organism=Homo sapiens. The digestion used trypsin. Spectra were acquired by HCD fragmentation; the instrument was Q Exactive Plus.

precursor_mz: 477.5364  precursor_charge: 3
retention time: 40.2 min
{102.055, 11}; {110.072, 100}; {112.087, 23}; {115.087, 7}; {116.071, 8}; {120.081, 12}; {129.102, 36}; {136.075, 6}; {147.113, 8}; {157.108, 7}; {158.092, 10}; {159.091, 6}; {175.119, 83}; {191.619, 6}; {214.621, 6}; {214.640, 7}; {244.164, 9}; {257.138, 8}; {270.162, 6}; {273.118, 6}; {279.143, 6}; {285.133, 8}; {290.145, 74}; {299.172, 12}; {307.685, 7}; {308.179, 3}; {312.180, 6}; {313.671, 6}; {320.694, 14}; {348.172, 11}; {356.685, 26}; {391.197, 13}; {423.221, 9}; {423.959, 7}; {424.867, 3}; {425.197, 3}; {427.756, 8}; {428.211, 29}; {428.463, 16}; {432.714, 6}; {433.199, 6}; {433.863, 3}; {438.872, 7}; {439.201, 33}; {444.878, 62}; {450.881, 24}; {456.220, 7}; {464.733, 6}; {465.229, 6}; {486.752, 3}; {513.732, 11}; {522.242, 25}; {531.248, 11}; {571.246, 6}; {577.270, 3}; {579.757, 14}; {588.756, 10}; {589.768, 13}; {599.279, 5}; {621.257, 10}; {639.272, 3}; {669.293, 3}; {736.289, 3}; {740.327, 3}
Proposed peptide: HFRRDS[Phospho]FDDR [high]
Formula: C57H84N21O21P | Theoretical neutral mass: 1429.5888 Da | Error: -1.0 ppm | Explained intensity: 58% | Neutral mass: 1429.587 Da | Residues the ladder does not order: H1-F2, S6-D8
Peak annotations: 110.072 (H immonium), 175.119 (y1+), 290.145 (y2+), 444.878 (parent-H3PO4+++), 356.685 (b5++), 522.242 (b8-H3PO4++), 112.087 (R-NH3 immonium), 579.757 (b9-H3PO4++), 391.197 (b6-H3PO4++), 299.172 (b4++), 120.081 (F immonium), 348.172 (b5-NH3++), 621.257 (y5-H3PO4+), 158.092 (y1-NH3+), 423.221 (b3-H2O+), 257.138 (a2+), 285.133 (b2+), 157.108 (y1-H2O+), 464.733 (b7-H3PO4++), 273.118 (y2-NH3+), 736.289 (y6-H3PO4+)